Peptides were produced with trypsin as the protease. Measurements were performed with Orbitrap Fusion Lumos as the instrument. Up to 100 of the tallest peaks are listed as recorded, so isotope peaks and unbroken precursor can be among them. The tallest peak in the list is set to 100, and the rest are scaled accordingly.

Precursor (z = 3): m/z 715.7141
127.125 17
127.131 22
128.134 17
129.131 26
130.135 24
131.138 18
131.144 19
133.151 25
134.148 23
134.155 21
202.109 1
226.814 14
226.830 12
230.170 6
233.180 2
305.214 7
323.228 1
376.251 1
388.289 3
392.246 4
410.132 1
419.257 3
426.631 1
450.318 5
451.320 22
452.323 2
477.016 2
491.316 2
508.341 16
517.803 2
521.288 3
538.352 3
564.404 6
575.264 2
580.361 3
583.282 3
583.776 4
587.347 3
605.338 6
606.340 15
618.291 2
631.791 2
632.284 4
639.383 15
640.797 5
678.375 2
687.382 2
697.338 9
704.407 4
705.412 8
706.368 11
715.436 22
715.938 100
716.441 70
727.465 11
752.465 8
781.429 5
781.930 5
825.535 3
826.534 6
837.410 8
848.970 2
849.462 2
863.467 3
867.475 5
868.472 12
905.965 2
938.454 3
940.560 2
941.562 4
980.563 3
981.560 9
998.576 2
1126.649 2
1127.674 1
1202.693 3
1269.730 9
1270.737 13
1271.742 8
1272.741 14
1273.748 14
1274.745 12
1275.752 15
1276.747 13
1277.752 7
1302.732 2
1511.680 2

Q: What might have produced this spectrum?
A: [TMTpro]-TDGQMTNNNLLMGK[TMTpro] [0.99]

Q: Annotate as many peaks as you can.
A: 451.320 -> y1 +K[TMTpro], 508.341 -> y2 +G, 639.383 -> y3 +M, 752.465 -> y4 +L, 521.288 -> b2 +[TMTpro]-TD, 706.368 -> b4 +GQ, 837.410 -> b5 +M, 938.454 -> b6 +T, 491.316 -> y2-NH3, 678.375 -> a4, 305.214 -> whole tag, 127.125 -> reporter, 127.131 -> reporter, 128.134 -> reporter, 129.131 -> reporter, 130.135 -> reporter, 131.138 -> reporter, 131.144 -> reporter, 133.151 -> reporter, 134.148 -> reporter, 134.155 -> reporter, 452.323 -> y1 iso1
Likely co-fragmented peptide: [TMTpro]-SVDVYLK[TMTpro] (2+), giving 564.404 -> y2, 606.340 -> b3, 705.412 -> b4, 727.465 -> y3, 826.534 -> y4, 868.472 -> b5, 941.562 -> y5, 981.560 -> b6